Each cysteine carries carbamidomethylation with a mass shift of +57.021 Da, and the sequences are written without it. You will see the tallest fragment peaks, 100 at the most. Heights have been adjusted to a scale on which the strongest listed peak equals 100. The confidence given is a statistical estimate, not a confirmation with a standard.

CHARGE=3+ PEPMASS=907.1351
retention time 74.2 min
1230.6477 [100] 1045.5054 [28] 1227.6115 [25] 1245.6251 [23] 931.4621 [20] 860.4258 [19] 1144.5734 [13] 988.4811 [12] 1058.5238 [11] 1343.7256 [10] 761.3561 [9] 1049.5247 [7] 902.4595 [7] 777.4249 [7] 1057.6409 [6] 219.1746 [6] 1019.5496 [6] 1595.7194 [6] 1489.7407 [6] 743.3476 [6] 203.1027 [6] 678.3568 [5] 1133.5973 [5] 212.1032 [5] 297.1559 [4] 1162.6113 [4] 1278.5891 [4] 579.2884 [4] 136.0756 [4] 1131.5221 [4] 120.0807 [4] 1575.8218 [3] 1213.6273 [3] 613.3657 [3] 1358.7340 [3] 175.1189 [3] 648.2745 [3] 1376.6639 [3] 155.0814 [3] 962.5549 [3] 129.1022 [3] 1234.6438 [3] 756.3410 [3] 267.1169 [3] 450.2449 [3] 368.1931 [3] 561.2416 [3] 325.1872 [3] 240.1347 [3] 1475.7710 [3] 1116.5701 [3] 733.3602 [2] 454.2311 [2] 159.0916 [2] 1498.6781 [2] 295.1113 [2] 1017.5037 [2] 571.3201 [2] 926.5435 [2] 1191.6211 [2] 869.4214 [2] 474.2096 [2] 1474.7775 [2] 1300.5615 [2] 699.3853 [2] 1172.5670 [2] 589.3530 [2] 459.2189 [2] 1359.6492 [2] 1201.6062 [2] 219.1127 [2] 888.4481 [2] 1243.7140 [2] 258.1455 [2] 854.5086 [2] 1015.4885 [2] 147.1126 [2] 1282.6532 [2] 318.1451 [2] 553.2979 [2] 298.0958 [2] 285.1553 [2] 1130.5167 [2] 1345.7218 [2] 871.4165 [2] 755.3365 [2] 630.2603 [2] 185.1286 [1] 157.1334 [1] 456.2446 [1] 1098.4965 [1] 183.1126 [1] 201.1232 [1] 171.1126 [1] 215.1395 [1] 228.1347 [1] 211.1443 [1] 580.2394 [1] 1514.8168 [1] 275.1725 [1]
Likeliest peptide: [-17.0265]-QPHQSSIVAGGVTMLPNIEVVEQFR 0.99
Formula: C120H191N33O37S | Calculated monoisotopic mass: 2718.3799 Da | Precursor mass error: +1.3 ppm | Bond coverage: 19 of 24 | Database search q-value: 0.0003 | Measured neutral mass: 2718.383 Da | Order not fixed by the main ion series: Q1-Q4, I18-E19, Q23-F24
Ions assigned: 120.0807 -> imm(F), 171.1126 -> internal VA, 175.1189 -> y(1), 183.1126 -> internal SI-H2O, 201.1232 -> internal SI, 211.1443 -> internal LP, 212.1032 -> internal PN, 228.1347 -> internal NI, 240.1347 -> internal GVT-H2O, 258.1455 -> internal GVT, 285.1553 -> internal VAGG, 325.1872 -> internal LPN, 450.2449 -> y(3), 454.2311 -> internal PNIE, 456.2446 -> internal NIEV, 474.2096 -> b(4), 553.2979 -> internal PNIEV, 561.2416 -> b(5), 579.2884 -> y(4), 630.2603 -> b(6)-H2O, 648.2745 -> b(6), 678.3568 -> y(5), 733.3602 -> a(7), 743.3476 -> b(7)-H2O, 761.3561 -> b(7), 777.4249 -> y(6), 860.4258 -> b(8), 931.4621 -> b(9), 988.4811 -> b(10), 1019.5496 -> y(8), 1045.5054 -> b(11), 1116.5701 -> y(9)-NH3, 1133.5973 -> y(9), 1144.5734 -> b(12), 1213.6273 -> y(10)-NH3, 1227.6115 -> b(13)-H2O, 1230.6477 -> y(10), 1245.6251 -> b(13), 1343.7256 -> y(11), 1376.6639 -> b(14), 1474.7775 -> y(12), 1475.7710 -> y(12) isotope, 1489.7407 -> b(15), 1575.8218 -> y(13)

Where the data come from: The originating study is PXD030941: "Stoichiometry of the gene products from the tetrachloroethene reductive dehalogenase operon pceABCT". Enzyme used for proteolysis: trypsin. The instrument used was Orbitrap Exploris 480.